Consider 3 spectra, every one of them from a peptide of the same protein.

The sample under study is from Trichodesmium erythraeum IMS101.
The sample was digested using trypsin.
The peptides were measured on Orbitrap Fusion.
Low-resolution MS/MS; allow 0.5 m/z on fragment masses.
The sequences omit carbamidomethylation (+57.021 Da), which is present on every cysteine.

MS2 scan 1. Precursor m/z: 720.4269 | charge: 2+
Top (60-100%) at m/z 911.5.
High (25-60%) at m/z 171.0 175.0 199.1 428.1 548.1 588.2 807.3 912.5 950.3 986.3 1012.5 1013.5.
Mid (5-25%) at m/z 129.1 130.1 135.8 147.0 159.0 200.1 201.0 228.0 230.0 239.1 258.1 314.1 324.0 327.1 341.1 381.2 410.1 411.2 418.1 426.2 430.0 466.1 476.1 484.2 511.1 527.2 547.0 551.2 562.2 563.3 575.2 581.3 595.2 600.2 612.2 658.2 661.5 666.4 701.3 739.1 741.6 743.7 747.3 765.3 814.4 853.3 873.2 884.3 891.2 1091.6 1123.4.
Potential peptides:
1. TPTQTPLLGLSLAK, firm
Assigned peaks:
y1 147.0
y4 418.1
y6 588.2
y7 701.3
y8 814.4
y9 911.5
y10 1012.5
b2 199.1
b4 428.1
y1-H2O 129.1
y3-NH3 314.1
b4-H2O 410.1
b5-H2O 511.1
a2 171.0
y9 isotope 912.5
y10 isotope 1013.5

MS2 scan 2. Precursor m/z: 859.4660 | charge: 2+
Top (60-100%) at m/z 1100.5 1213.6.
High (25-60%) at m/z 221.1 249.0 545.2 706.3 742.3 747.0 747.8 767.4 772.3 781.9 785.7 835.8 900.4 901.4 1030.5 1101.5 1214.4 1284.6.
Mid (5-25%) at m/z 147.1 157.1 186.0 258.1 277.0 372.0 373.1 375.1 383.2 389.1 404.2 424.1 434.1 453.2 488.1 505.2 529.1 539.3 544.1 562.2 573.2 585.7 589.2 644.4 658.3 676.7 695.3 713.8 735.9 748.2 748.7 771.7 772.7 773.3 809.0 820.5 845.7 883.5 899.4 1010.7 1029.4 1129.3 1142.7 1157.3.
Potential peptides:
1. TFANALAEQNIAVSIR, firm
Assigned peaks:
y3 375.1
y5 545.2
y6 658.3
y7 772.3
y8 900.4
y9 1029.4
y10 1100.5
y11 1213.6
y12 1284.6
y15++ 809.0
b2 249.0
b4 434.1
b5 505.2
y1-H2O 157.1
y8-NH3 883.5
b5-NH3 488.1
a2 221.1
y10 isotope 1101.5
y11 isotope 1214.4

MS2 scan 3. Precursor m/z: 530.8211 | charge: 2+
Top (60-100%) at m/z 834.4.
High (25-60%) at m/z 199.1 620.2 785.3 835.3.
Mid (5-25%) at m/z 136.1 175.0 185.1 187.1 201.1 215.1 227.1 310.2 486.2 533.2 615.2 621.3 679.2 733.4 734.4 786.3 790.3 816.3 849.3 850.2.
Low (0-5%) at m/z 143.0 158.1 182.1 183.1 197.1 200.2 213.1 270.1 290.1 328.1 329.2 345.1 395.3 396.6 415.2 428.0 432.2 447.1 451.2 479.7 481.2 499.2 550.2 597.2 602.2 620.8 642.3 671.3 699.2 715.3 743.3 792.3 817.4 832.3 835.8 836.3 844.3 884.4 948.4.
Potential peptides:
1. LITISTSGIR, firm
Assigned peaks:
y1 175.0
y3 345.1
y4 432.2
y5 533.2
y6 620.2
y7 733.4
y8 834.4
b2 227.1
y1-NH3 158.1
y2-H2O 270.1
y4-NH3 415.2
y6-H2O 602.2
y7-H2O 715.3
y8-H2O 816.3
b3-H2O 310.2
a2 199.1
y7 isotope 734.4
y8 isotope 835.3

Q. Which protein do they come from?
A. Probable dual-specificity RNA methyltransferase RlmN (rlmN, Q110I1).

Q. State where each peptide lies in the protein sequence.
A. TPTQTPLLGLSLAK (7-20), LITISTSGIR (191-200), TFANALAEQNIAVSIR (311-326).

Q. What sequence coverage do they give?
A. The peptides include 40 of the 345 residues of the protein (12%).